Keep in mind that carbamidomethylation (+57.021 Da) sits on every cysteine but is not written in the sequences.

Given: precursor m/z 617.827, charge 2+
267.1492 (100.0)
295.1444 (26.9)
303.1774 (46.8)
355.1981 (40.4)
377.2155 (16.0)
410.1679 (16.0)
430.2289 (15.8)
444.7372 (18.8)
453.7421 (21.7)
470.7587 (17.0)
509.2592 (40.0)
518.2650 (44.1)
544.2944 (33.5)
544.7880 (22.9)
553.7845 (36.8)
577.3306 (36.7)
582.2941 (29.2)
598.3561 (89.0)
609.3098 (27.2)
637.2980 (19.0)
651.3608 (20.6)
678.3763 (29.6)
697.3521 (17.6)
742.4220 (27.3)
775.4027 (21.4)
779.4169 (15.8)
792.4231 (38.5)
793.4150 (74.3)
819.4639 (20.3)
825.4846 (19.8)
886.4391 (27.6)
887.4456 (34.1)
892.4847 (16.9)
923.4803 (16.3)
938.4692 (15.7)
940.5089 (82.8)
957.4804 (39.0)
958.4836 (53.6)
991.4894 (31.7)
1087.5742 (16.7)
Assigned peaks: 267.1492 [a2] | 295.1444 [b2] | 355.1981 [y3-H2O] | 410.1679 [b3] | 470.7587 [y8++] | 544.2944 [y9++] | 598.3561 [y5] | 609.3098 [precursor-NH3++] | 637.2980 [b5] | 825.4846 [y7] | 923.4803 [y8-NH3] | 940.5089 [y8] | 991.4894 [b8] | 1087.5742 [y9]
Top candidate: FFDNLPKEPK (secure)
Modifications: none; Chemical formula: C59H87N13O16; Theoretical neutral mass: 1233.6394 Da; Share of listed intensity explained: 41%; Bonds covered: 5 of 9; Protein: Aconitate hydratase (acnA, Q1DCK3); Location: 662-671; Measured neutral mass: 1233.639 Da; Residues whose order the peaks leave open: N4-L5, P6-E8, P9-K10

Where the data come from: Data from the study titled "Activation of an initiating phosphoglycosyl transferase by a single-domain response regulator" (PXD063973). The sample originates from Myxococcus xanthus DK 1622. Sample details: strain: DK1622 background; material: cells. The protease used was trypsin. Measured on Orbitrap Exploris 480 (HCD).